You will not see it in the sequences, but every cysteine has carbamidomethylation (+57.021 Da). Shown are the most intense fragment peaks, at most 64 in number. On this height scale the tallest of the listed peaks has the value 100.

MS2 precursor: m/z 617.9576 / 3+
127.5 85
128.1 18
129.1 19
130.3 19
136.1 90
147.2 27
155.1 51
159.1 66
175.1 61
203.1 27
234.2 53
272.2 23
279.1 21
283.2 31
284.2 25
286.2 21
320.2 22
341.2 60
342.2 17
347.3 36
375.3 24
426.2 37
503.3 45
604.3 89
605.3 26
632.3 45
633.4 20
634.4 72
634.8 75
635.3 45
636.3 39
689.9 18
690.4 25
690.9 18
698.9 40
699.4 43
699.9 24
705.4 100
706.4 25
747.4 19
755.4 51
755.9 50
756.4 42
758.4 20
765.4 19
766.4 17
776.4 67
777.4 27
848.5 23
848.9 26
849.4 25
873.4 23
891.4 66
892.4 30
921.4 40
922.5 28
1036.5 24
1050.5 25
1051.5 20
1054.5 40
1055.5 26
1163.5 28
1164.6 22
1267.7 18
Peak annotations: {"175.1": "y1 +R", "375.3": "y3 +TV", "503.3": "y4 +Q", "604.3": "y5 +T", "705.4": "y6 +T", "776.4": "y7 +A", "891.4": "y8 +D", "1054.5": "y9 +Y", "203.1": "b2 +AM", "758.4": "y7-H2O", "1036.5": "y9-H2O", "136.1": "Imm-Y", "605.3": "y5 M+1", "706.4": "y6 M+1", "777.4": "y7 M+1", "892.4": "y8 M+1", "1055.5": "y9 M+1"}
Peptide matches:
* AMYFDGLYDATTQTVR: 99%
Molecular formula: C82H122N20O27S | Calculated mass: 1850.8509 Da | Organism: Trichodesmium erythraeum | Neutral mass: 1850.851 Da | Order taken from the database: A1-M2, Y3-L7, T14-V15

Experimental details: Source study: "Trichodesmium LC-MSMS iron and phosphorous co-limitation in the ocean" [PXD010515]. The sample was sourced from Trichodesmium erythraeum IMS101. Proteolysis was carried out with trypsin. Which instrument? Orbitrap Fusion. Fragment m/z values are accurate only to about 0.5.